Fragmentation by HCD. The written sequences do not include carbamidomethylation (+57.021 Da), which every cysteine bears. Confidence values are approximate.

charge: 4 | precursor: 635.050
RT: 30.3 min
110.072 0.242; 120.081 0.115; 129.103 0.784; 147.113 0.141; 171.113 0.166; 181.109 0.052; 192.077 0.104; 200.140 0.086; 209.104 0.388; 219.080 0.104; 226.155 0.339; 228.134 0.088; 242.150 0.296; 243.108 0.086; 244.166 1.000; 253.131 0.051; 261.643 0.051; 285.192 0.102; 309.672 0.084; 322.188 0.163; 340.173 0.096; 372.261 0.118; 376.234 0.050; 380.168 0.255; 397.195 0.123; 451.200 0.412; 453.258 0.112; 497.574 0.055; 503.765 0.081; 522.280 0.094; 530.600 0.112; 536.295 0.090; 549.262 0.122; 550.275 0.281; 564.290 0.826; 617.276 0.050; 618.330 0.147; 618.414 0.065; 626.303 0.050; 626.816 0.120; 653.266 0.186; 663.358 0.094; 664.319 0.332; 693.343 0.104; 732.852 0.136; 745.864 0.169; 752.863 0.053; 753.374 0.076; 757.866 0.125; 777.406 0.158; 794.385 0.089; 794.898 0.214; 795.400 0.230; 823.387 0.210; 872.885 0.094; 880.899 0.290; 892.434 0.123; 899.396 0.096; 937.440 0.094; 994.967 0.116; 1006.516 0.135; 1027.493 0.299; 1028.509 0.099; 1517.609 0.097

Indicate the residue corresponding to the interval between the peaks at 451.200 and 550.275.
With a residue mass of 99.068, valine (V) matches the gap of 99.075.

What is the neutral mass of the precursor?
That works out to 2536.171 Da: (m/z − 1.00728) × 4.

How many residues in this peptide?
Length: 22 residues.

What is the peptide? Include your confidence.
AHGGQVNLDMEDHRDEDFVKPK
Assignment confidence: high
Runners-up: nothing close

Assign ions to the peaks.
110.072: Imm-H
120.081: Imm-F
129.103: y1-18
147.113: y1
181.109: a2
209.104: b2
226.155: y2-18
243.108: int GGQ
244.166: y2
372.261: y3
380.168: int HGGQ
451.200: b5
522.280: a6
549.262: y13^3
550.275: b6
664.319: b7
693.343: y11^2
757.866: y12^2
777.406: b8
823.387: y13^2
880.899: y14^2
892.434: b9
937.440: y15^2

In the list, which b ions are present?
b2, b5, b6, b7, b8 and b9.

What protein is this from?
NSFL1 cofactor p47 (NSFL1C, Q9UNZ2), residues 226 to 247.

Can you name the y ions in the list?
y1, y2, y3, y11, y12, y13, y14 and y15.

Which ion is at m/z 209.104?
At m/z 209.104 the ion is b2, which denotes the first 2 residues (AH), charge 1+.